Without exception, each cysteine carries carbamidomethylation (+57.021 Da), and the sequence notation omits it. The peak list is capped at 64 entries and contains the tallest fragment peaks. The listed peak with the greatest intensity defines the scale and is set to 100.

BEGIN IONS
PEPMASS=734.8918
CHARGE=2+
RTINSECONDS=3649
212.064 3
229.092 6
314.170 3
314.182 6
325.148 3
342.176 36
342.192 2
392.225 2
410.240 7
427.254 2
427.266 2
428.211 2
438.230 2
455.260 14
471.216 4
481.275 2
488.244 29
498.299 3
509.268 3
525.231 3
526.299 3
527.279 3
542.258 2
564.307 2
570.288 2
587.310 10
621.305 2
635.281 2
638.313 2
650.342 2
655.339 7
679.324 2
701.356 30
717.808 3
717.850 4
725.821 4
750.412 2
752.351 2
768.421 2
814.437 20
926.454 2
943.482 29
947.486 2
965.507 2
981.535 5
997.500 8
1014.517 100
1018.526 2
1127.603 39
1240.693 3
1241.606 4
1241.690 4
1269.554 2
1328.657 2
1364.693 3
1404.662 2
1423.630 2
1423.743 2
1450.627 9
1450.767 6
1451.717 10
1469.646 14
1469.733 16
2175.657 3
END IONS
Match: NNLIAEINVPESR
Certainty: 80%
Competing matches: NNLLAEINVPESR (confidence 20%)
Fragment ions, assuming the first: {"212.064": "b2-NH3", "229.092": "b2", "314.170": "internal IAE", "314.182": "a3", "325.148": "b3-NH3", "342.176": "b3", "427.254": "internal LIAE", "427.266": "a4", "428.211": "internal AEIN", "438.230": "b4-NH3", "455.260": "b4", "471.216": "y4-NH3", "488.244": "y4", "498.299": "a5", "509.268": "b5-NH3", "526.299": "b5", "564.307": "y10^2", "570.288": "y5-NH3", "587.310": "y5", "638.313": "b6-NH3", "655.339": "b6", "701.356": "y6", "750.412": "b7-H2O", "768.421": "b7", "814.437": "y7", "926.454": "y8-NH3", "943.482": "y8", "981.535": "b9", "997.500": "y9-NH3", "1014.517": "y9", "1127.603": "y10", "1240.693": "y11", "1241.690": "y11 isotope"}

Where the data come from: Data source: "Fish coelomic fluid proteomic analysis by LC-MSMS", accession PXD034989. The proteins underwent trypsin digestion. The mass spectrometer used for acquisition was timsTOF Pro.